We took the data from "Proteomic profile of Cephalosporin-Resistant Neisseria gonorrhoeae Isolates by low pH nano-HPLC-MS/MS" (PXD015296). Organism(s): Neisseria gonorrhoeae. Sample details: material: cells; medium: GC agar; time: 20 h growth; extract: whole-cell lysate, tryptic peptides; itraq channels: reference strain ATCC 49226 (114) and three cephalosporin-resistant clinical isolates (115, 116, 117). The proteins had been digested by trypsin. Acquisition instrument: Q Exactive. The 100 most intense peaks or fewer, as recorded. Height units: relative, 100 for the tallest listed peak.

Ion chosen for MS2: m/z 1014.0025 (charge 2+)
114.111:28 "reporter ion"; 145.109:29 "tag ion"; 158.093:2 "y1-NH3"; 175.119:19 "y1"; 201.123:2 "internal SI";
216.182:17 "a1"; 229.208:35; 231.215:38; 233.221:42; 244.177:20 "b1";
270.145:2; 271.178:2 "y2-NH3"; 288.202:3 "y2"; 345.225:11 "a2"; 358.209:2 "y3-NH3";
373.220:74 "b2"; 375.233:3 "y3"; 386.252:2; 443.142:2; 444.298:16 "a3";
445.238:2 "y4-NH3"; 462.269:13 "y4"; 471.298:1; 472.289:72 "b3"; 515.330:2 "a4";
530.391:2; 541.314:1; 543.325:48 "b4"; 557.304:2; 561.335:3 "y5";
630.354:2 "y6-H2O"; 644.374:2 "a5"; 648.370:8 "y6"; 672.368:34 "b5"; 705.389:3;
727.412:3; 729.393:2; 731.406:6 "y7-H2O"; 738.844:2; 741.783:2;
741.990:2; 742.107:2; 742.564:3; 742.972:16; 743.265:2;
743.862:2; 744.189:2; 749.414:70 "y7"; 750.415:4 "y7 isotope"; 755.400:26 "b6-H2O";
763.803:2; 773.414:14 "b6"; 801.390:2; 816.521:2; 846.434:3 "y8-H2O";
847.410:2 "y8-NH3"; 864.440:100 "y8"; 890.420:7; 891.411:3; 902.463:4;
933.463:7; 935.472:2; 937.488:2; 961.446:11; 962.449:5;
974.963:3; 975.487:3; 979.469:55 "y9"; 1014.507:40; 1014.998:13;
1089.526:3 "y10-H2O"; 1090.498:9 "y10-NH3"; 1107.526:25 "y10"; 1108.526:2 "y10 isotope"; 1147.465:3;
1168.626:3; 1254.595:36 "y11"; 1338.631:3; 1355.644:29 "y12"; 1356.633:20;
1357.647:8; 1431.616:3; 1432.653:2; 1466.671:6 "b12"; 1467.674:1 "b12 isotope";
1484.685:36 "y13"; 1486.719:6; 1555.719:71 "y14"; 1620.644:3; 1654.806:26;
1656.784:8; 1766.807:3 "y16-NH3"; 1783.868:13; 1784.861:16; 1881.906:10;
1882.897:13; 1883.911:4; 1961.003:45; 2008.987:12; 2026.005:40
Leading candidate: (itraq4)-VEVAETFQN(deam)DTSVSSIR (secure, 99%)
Mods: an iTRAQ 4-plex tag on the N-terminus and deamidation on N9; Elemental formula: C83[13C]3H139N22[15N]O33; Calculated monoisotopic mass: 2025.9977 Da; Matched intensity: 64%; Cleavages seen: 16 of 16; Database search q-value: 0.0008; Residues whose order the peaks leave open: none